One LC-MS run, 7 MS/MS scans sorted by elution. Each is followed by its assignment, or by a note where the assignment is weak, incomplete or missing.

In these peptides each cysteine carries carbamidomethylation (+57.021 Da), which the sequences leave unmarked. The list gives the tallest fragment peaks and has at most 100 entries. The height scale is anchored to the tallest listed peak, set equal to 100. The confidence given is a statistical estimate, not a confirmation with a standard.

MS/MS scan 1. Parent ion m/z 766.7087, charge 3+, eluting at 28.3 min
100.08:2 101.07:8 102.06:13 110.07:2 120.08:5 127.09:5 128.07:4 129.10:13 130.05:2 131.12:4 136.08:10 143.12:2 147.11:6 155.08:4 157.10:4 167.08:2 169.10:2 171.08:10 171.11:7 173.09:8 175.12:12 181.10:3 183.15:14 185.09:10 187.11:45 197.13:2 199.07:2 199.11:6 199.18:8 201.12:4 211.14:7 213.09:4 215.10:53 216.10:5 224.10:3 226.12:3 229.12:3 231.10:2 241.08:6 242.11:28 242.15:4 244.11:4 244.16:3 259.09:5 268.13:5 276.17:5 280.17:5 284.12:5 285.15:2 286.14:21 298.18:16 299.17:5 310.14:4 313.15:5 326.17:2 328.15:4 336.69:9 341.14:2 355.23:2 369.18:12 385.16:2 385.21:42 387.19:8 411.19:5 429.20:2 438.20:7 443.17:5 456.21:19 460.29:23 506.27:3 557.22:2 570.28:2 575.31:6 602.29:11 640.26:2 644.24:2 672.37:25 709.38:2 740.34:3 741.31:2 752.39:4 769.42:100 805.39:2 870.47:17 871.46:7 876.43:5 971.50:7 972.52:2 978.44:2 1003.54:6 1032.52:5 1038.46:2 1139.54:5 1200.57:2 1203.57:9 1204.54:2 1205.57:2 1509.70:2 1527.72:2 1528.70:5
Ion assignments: 175.12 -> y1 | 276.17 -> y2 | 460.29 -> y4 | 575.31 -> y5 | 672.37 -> y6 | 336.69 -> y6^2 | 769.42 -> y7 | 385.21 -> y7^2 | 870.47 -> y8 | 1200.57 -> y11 | 1527.72 -> y14 | 215.10 -> b2 | 286.14 -> b3 | 387.19 -> b4 | 752.39 -> y7-17 | 268.13 -> b3-18 | 369.18 -> b4-18 | 456.21 -> b5-18 | 187.11 -> a2 | 143.12 -> internal VA-28 | 155.08 -> internal AT-18 | 157.10 -> internal SP-28 | 167.08 -> internal SP-18 | 171.11 -> internal VA | 173.09 -> internal AT | 181.10 -> internal PT-18 | 183.15 -> internal PI-28 | 185.09 -> internal SP | 199.11 -> internal PT | 201.12 -> internal IS | 211.14 -> internal PI | 213.09 -> internal PD | 231.10 -> internal TE | 280.17 -> internal SPI-18 | 284.12 -> internal PDA | 298.18 -> internal SPI | 310.14 -> internal PPD | 328.15 -> internal PTE | 411.19 -> internal TPPD | 443.17 -> internal PTEN(+0.98) | 557.22 -> internal PTEN(+0.98)N | 102.06 -> immonium E
Candidate peptides:
  DVATSPISPTEN(+0.98)NTTPPDALTR (about even)
  DVATSPISPTENN(+0.98)TTPPDALTR (about even)
Too few site-determining ions to place the modification firmly.
Protein match: Serine/threonine-protein kinase PAK 1 (PAK1, Q13153)
Neutral mass: 2297.104 Da

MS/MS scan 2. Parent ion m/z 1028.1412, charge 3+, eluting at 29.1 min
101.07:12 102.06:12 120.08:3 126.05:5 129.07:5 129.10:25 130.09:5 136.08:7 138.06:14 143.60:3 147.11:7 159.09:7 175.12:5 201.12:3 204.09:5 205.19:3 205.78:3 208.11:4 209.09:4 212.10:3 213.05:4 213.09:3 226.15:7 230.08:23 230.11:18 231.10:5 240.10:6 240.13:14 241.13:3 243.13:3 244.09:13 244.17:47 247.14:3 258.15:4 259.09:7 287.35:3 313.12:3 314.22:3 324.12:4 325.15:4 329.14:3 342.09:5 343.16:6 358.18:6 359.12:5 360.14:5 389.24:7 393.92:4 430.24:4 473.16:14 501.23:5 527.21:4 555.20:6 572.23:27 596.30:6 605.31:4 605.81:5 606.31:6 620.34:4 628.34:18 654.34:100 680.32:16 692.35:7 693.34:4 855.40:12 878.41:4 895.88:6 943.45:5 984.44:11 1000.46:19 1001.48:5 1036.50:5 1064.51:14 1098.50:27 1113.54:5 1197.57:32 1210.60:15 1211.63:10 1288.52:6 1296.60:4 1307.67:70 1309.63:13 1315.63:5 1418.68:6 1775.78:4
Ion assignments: 147.11 -> y1 | 244.17 -> y2 | 430.24 -> y3 | 628.34 -> y5 | 943.45 -> y8 | 1000.46 -> y9 | 1113.54 -> y10 | 1210.60 -> y11 | 605.81 -> y11^2 | 1307.67 -> y12 | 654.34 -> y12^2 | 258.15 -> b2 | 501.23 -> b4 | 1098.50 -> b20^2 | 129.10 -> y1-18 | 130.09 -> y1-17 | 226.15 -> y2-18 | 1418.68 -> y13-17 | 240.13 -> b2-18 | 596.30 -> b5-18 | 102.06 -> a1 | 212.10 -> internal TQ-18 | 213.09 -> internal ET-18 | 230.11 -> internal TQ | 231.10 -> internal ET | 244.09 -> internal QD | 259.09 -> internal EE | 360.14 -> internal EET | 101.07 -> immonium Q | 159.09 -> immonium W | 606.31 -> y11^2 13C
Candidate peptides:
  EKQDLGEEETEETQQPPLGGEEPTWPK selected as M+1 (more likely than not)
  EKQDLGEEETEETQ(+0.98)QPPLGGEEPTWPK (less likely)
  EKQDLGEEETEETQQ(+0.98)PPLGGEEPTWPK (less likely)
Protein match: Mitochondrial inner membrane m-AAA protease component paraplegin (SPG7, Q9UQ90)
Neutral mass: 3081.402 Da (M+1 peak)

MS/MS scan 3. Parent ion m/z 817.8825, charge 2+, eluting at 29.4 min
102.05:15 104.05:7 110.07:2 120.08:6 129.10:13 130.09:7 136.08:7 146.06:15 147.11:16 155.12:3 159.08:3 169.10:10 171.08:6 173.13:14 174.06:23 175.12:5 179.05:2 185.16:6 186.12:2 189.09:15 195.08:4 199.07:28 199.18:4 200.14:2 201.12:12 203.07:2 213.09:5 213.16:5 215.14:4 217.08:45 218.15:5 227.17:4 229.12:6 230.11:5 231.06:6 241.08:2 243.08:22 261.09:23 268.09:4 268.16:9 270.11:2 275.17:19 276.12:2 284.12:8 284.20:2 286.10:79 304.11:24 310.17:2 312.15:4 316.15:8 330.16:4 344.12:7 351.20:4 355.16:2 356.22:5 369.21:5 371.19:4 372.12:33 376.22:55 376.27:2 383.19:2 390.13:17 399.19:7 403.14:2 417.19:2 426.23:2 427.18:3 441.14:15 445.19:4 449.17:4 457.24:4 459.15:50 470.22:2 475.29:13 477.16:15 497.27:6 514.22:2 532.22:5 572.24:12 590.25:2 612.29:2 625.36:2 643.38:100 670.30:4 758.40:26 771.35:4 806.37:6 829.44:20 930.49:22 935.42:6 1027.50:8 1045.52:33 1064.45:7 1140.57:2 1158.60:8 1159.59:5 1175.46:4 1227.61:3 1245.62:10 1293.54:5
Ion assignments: 147.11 -> y1 | 218.15 -> y2 | 275.17 -> y3 | 376.22 -> y4 | 475.29 -> y5 | 643.38 -> y7 | 758.40 -> y8 | 829.44 -> y9 | 930.49 -> y10 | 1045.52 -> y11 | 1158.60 -> y12 | 1245.62 -> y13 | 174.06 -> b1 | 261.09 -> b2 | 390.13 -> b3 | 477.16 -> b4 | 590.25 -> b5 | 129.10 -> y1-18 | 130.09 -> y1-17 | 200.14 -> y2-18 | 201.12 -> y2-17 | 625.36 -> y7-18 | 371.19 -> y8-17^2 | 1027.50 -> y11-18 | 1227.61 -> y13-18 | 243.08 -> b2-18 | 372.12 -> b3-18 | 459.15 -> b4-18 | 572.24 -> b5-18 | 146.06 -> a1 | 449.17 -> a4 | 159.08 -> internal TG | 169.10 -> internal PA | 189.09 -> internal SE-28 | 199.07 -> internal SE-18 | 213.09 -> internal DP | 217.08 -> internal SE | 229.12 -> internal LD | 230.11 -> internal TGA | 268.16 -> internal PAV | 284.12 -> internal ADP | 286.10 -> internal SES-18 | 304.11 -> internal SES | 312.15 -> internal ESL-18 | 316.15 -> internal SLD | 330.16 -> internal ESL | 355.16 -> internal ADPA | 369.21 -> internal PAVT | 383.19 -> internal DPAV | 403.14 -> internal DTAD | 417.19 -> internal SESL | 426.23 -> internal PAVTG | 445.19 -> internal ESLD | 497.27 -> internal PAVTGA | 102.05 -> immonium E | 104.05 -> immonium M
Candidate peptides:
  (+42.01)-MSESLDTADPAVTGAK (almost certain)
Calculated monoisotopic mass: 1633.7505 Da
Share of listed intensity explained: 82%
Protein match: Ras-related protein Rab-3A (RAB3A, P20336)
Neutral mass: 1633.750 Da

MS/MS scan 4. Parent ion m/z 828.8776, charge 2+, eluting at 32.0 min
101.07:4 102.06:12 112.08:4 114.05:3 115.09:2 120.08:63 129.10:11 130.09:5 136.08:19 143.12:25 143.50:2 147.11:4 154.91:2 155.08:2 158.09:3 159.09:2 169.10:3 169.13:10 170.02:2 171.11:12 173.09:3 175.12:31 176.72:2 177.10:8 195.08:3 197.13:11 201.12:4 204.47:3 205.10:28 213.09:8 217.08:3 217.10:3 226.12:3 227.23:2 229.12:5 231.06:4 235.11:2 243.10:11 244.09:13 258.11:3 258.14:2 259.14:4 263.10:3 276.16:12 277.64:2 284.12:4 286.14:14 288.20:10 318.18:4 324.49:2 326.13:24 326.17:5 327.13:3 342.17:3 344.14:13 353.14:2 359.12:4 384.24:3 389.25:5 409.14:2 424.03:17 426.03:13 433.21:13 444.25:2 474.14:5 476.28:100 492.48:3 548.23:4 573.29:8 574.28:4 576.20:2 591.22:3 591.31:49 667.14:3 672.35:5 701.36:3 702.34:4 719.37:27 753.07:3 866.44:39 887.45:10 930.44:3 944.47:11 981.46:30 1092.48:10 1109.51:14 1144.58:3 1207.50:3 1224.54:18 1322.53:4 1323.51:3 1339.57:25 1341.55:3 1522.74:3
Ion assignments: 175.12 -> y1 | 276.16 -> y2 | 389.25 -> y3 | 476.28 -> y4 | 591.31 -> y5 | 719.37 -> y6 | 866.44 -> y7 | 981.46 -> y8 | 1109.51 -> y9 | 1224.54 -> y10 | 1339.57 -> y11 | 205.10 -> b2 | 318.18 -> b3 | 433.21 -> b4 | 548.23 -> b5 | 158.09 -> y1-17 | 259.14 -> y2-17 | 573.29 -> y5-18 | 574.28 -> y5-17 | 701.36 -> y6-18 | 702.34 -> y6-17 | 177.10 -> a2 | 143.12 -> internal GI-28 | 171.11 -> internal GI | 201.12 -> internal SL | 229.12 -> internal ID | 231.06 -> internal DD | 235.11 -> internal DF-28 | 244.09 -> internal DQ | 263.10 -> internal DF | 286.14 -> internal GID | 344.14 -> internal IDD | 359.12 -> internal DDQ | 474.14 -> internal DDQD | 101.07 -> immonium Q | 120.08 -> immonium F
Candidate peptides:
  FGIDDQDFQN(+0.98)SLTR (almost certain)
Calculated monoisotopic mass: 1655.7427 Da
Share of listed intensity explained: 67%
Protein match: Phosphatidylinositol 5-phosphate 4-kinase type-2 alpha (PIP4K2A, P48426)
Neutral mass: 1655.741 Da

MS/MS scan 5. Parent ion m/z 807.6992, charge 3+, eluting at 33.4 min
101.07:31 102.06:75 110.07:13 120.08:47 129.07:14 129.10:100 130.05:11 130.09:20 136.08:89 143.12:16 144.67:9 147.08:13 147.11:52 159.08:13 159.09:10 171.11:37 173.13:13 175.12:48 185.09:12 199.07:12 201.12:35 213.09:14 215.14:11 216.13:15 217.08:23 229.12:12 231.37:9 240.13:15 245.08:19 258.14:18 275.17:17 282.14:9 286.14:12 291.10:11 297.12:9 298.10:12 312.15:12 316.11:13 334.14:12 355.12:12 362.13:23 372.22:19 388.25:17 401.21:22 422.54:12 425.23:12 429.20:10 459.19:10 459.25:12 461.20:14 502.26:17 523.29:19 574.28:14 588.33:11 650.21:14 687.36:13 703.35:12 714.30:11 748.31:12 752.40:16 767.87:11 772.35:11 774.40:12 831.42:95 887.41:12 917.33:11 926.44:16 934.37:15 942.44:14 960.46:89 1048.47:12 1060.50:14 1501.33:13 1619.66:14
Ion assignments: 147.11 -> y1 | 275.17 -> y2 | 388.25 -> y3 | 588.33 -> y5 | 703.35 -> y6 | 774.40 -> y7 | 831.42 -> y8 | 960.46 -> y9 | 216.13 -> b2 | 748.31 -> b7 | 934.37 -> b9 | 129.10 -> y1-18 | 130.09 -> y1-17 | 258.14 -> y2-17 | 286.14 -> b3-17 | 298.10 -> internal EEG-18 | 316.11 -> internal EEG | 429.20 -> internal EEGL | 101.07 -> immonium Q | 102.06 -> immonium E
Candidate peptides:
  SKSNDSEEGLEDAVEGADEALQK (almost certain)
Calculated monoisotopic mass: 2420.0827 Da
Share of listed intensity explained: 41%
Protein match: T-complex protein 11-like protein 1 (TCP11L1, Q9NUJ3)
Neutral mass: 2420.076 Da

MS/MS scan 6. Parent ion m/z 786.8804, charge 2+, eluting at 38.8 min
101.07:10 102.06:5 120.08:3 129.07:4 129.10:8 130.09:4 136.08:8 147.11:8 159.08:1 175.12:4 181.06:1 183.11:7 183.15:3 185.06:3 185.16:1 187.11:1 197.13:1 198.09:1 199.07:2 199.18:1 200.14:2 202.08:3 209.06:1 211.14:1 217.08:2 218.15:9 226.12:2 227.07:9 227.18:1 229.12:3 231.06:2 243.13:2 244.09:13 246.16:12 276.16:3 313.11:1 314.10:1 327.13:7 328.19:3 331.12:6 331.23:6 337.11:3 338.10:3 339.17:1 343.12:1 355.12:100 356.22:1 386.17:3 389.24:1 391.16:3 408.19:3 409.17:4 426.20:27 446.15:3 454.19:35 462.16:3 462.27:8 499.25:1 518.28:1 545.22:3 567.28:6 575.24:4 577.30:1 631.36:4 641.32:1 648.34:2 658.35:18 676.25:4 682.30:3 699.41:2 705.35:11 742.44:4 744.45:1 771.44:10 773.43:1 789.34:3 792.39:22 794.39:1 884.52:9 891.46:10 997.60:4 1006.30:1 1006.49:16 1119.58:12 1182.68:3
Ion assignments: 147.11 -> y1 | 218.15 -> y2 | 331.23 -> y3 | 462.27 -> y4 | 577.30 -> y5 | 648.34 -> y6 | 705.35 -> y7 | 792.39 -> y8 | 891.46 -> y9 | 1006.49 -> y10 | 1119.58 -> y11 | 227.07 -> b2 | 355.12 -> b3 | 454.19 -> b4 | 567.28 -> b5 | 682.30 -> b6 | 129.10 -> y1-18 | 130.09 -> y1-17 | 200.14 -> y2-18 | 209.06 -> b2-18 | 337.11 -> b3-18 | 338.10 -> b3-17 | 199.07 -> a2 | 327.13 -> a3 | 426.20 -> a4 | 129.07 -> internal GA | 187.11 -> internal VS | 229.12 -> internal LD | 244.09 -> internal DQ | 328.19 -> internal VLD | 331.12 -> internal SGAD | 101.07 -> immonium Q
Candidate peptides:
  (-17.03)-QDQVLDVSGADMLAK (almost certain)
Calculated monoisotopic mass: 1571.7501 Da
Share of listed intensity explained: 68%
Protein match: Monoacylglycerol lipase ABHD6 (ABHD6, Q9BV23)
Neutral mass: 1571.746 Da

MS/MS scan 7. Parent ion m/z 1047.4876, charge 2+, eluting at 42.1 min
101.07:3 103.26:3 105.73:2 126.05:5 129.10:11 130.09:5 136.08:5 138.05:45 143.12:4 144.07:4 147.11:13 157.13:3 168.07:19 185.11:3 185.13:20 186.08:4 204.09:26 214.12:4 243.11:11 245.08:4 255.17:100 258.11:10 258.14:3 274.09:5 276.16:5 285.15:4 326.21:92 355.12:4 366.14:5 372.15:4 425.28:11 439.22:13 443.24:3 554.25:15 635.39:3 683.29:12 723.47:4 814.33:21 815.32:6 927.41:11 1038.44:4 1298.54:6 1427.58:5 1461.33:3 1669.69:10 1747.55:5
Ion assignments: 147.11 -> y1 | 276.16 -> y2 | 439.22 -> y3 | 554.25 -> y4 | 683.29 -> y5 | 814.33 -> y6 | 927.41 -> y7 | 1298.54 -> y10 | 1427.58 -> y11 | 1669.69 -> y13 | 255.17 -> b2 | 326.21 -> b3 | 425.28 -> b4 | 129.10 -> y1-18 | 130.09 -> y1-17 | 258.14 -> y2-18 | 1038.44 -> y8-17 | 157.13 -> internal LA-28 | 185.13 -> internal LA | 214.12 -> internal VN | 243.11 -> internal NQ | 245.08 -> internal ED | 258.11 -> internal QE | 285.15 -> internal AVN | 372.15 -> internal NQE | 101.07 -> immonium Q | 136.08 -> immonium Y
Candidate peptides:
  (+42.01)-VLAVNQENEQLMEDYEK (almost certain)
Calculated monoisotopic mass: 2092.9623 Da
Share of listed intensity explained: 73%
Protein match: Alpha-actinin-1 (ACTN1, P12814)
Neutral mass: 2092.961 Da

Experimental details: This sample is of Homo sapiens origin. The sample: run type: fraction series; material: post-mortem brain tissue; clinical group: dementia; fraction: ERLIC fraction 17. Digest: trypsin. Fragmentation by HCD.